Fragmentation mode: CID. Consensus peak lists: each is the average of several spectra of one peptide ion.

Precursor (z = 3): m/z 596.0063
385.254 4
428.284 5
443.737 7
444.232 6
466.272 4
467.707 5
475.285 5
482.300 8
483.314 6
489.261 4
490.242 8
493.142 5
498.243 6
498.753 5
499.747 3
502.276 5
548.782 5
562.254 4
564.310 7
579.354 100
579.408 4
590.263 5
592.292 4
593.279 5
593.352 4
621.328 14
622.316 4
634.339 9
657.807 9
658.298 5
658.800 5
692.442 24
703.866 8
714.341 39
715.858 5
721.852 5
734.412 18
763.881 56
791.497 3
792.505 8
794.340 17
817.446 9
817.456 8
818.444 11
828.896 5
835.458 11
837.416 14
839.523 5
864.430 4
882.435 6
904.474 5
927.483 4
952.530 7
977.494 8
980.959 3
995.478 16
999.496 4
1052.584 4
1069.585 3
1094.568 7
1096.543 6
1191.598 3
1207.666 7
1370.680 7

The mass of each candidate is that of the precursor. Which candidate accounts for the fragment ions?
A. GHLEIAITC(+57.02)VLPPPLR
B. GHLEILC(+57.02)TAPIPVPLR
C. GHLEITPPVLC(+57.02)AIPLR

The answer is A. Number of matched b and y ions: 13 for A, 5 for B and 1 for C.

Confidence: 0.99
Peaks accounted for: y3 = 385.254; y4 = 482.300; b9-H2O^2 = 489.261; b9^2 = 498.243; y5 = 579.354; b6 = 621.328; y6 = 692.442; b7 = 734.412; y7 = 791.497; b8-H2O = 817.456; b8 = 835.458; b9-H2O = 977.494; b9 = 995.478; y9 = 1052.584; b10 = 1094.568; b11 = 1207.666